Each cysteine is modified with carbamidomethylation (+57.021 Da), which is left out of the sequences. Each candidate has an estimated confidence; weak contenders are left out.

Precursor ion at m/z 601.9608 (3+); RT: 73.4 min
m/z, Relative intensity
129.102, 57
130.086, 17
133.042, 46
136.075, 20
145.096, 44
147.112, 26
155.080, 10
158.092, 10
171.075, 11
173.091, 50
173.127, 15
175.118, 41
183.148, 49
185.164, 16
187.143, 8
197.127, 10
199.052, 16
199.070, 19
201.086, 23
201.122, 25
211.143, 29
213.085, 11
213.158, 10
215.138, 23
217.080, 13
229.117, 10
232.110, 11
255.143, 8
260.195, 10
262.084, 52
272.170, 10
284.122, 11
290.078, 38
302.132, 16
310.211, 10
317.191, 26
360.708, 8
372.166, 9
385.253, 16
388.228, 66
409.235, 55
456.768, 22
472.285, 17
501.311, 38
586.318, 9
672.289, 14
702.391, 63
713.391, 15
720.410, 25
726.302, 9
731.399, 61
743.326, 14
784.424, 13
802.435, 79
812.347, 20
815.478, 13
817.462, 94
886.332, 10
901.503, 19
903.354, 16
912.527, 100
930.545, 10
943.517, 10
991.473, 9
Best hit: VTQNNDACVAETLAAAR
Certainty: 0.99
Modified residues: only the fixed ones | Chemical formula: C72H122N24O28S | Monoisotopic mass: 1802.8581 Da | Explained intensity: 33% | Backbone bonds with an ion: 10 of 16 | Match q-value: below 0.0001 | Taxon: Sparus aurata | Observed mass: 1802.861 Da | Residues the ladder does not order: V1-T2, Q3-D6, E11-T12
Matched peaks: y1 = 175.118, y3 = 317.191, y4 = 388.228, y5 = 501.311, y7 = 731.399, y8 = 802.435, y9 = 901.503, b2 = 201.122, b6 = 672.289, b7 = 743.326, b8 = 903.354, y1-NH3 = 158.092, y7-H2O = 713.391, y8-H2O = 784.424, b7-NH3 = 726.302, b8-NH3 = 886.332, a2 = 173.127, internal AET-H2O = 284.122, internal AET = 302.132, imm(C(cam)) = 133.042
Apparently also in the isolation window: CEPIVMTVPR (2+), giving y2 = 272.170, b2 = 290.078, y4 = 472.285, y6 = 702.391, y7 = 815.478, y8 = 912.527

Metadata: Source organism: Sparus aurata. Recorded for this sample: material: skin mucus; treatment: repeated net-handling. Protein digestion was performed with trypsin. Recorded on Q Exactive.